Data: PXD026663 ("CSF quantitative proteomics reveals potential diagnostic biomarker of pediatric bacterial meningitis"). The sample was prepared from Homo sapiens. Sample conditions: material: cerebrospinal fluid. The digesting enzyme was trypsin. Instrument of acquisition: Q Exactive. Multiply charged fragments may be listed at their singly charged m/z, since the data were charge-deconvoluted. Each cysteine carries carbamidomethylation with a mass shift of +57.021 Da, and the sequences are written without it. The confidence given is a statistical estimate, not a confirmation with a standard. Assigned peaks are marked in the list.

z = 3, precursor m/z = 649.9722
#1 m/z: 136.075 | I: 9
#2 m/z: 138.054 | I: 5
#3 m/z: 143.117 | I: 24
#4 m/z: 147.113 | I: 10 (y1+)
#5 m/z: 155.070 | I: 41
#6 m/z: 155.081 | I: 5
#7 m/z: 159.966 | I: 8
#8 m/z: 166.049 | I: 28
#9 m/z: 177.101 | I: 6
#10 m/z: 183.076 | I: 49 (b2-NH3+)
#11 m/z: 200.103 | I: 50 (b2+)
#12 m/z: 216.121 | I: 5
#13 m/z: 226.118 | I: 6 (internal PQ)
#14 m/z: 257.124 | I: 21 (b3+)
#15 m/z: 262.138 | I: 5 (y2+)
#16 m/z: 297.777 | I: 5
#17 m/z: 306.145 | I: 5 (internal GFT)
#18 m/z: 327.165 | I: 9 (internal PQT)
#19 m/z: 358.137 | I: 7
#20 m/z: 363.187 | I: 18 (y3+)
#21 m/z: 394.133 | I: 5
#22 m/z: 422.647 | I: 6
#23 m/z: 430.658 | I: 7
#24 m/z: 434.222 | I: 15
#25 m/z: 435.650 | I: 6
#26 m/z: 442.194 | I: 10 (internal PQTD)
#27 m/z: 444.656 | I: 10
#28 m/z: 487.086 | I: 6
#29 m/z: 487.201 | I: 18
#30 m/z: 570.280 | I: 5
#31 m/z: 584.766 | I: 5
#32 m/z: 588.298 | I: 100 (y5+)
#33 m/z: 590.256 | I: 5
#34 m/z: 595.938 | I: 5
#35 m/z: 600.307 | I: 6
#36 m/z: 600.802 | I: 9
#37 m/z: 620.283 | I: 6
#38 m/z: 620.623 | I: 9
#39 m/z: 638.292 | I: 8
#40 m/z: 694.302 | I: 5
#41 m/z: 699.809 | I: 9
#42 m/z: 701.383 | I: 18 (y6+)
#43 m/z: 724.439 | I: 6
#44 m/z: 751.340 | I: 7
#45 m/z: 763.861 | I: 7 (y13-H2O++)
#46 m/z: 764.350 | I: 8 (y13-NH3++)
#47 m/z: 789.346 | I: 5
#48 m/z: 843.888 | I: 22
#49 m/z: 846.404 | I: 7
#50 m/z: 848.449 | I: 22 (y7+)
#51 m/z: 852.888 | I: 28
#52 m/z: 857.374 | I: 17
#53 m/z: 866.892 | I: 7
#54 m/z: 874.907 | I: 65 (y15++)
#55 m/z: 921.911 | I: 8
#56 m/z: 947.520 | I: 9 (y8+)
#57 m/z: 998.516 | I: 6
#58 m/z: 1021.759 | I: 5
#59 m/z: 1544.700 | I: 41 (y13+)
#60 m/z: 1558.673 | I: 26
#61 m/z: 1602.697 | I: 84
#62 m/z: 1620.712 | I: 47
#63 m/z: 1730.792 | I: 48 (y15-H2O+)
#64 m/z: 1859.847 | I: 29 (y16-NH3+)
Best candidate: AQGFTEDTIVFLPQTDK with a calcium ion in place of two protons (+37.947 Da) (unlocalised)
ID confidence: 90%
Competing matches: nothing close
From protein: Prostaglandin-H2 D-isomerase (PTGDS, P41222); Observed mass: 1946.895 Da